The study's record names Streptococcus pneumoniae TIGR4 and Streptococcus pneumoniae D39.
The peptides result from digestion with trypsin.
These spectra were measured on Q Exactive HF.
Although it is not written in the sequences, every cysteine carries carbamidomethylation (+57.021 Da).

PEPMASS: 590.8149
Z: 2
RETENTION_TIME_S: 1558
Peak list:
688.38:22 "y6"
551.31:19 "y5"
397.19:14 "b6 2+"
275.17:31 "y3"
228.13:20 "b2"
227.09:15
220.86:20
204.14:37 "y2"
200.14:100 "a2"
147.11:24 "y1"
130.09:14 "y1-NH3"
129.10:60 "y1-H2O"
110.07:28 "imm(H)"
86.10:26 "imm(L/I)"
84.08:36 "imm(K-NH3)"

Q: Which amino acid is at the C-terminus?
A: Lysine (K).

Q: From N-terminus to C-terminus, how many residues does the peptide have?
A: The peptide has 10 residues.

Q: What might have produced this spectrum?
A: NIQHHYLAGK (confidence 0.99)

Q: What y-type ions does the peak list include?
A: y1, y2, y3, y5 and y6.

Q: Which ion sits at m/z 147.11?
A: The annotation at m/z 147.11 is y1, which stands for the last residue (K), charge 1+.

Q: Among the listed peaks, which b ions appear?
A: b2 and b6.

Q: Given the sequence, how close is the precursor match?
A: The calculated value is m/z 590.8147, and the resulting error is +0.3 ppm.